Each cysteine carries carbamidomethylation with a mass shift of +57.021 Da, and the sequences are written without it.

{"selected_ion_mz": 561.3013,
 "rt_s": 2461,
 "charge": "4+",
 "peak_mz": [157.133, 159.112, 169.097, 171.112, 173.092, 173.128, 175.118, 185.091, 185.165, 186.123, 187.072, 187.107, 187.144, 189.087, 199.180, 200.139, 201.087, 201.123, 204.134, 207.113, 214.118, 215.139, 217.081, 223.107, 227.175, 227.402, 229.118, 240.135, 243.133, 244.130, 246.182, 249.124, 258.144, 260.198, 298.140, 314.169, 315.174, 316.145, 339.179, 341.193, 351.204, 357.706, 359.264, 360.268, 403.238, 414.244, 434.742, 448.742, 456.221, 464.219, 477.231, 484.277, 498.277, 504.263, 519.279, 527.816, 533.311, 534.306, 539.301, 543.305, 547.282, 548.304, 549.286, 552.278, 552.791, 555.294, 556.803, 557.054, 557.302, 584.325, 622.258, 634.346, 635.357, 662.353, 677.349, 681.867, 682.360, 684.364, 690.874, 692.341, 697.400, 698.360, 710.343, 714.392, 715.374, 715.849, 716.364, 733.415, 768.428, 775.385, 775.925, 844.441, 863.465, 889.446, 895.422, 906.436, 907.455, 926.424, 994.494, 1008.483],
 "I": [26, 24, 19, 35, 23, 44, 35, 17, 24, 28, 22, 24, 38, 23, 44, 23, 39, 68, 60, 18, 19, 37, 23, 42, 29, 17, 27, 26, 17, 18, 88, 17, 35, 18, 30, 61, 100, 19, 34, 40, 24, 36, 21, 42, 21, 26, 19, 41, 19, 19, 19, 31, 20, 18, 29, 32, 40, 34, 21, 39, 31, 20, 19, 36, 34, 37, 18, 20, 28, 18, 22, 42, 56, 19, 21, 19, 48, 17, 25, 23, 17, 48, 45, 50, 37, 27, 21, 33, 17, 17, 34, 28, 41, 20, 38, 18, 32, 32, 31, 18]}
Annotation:
204.134 → y2
341.193 → y3
456.221 → y4
555.294 → y5
692.341 → y6
662.353 → b5
448.742 → b7++
498.277 → b8++
690.874 → b12++
775.925 → b14++
844.441 → b15++
186.123 → y2-H2O
187.107 → y2-NH3
681.867 → b12-H2O++
682.360 → b12-NH3++
249.124 → a2
556.803 → parent-H2O++++
557.054 → parent-NH3++++
557.302 → parent-NH3++++ isotope
Top candidate: FERTKPHVNIGTIGHVDHGK, probability 90%
Mods: none | Elemental formula: C99H156N32O28 | Theoretical neutral mass: 2241.1767 Da | Error: -0.3 ppm | Intensity explained: 18% | Backbone bonds with an ion: 9 of 19

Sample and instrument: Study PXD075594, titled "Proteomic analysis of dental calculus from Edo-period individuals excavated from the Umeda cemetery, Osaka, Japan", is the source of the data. The sample: organism: Homo sapiens; material: dental calculus (archaeological). For digestion, trypsin was used. Instrument and fragmentation method: Q Exactive Plus, HCD.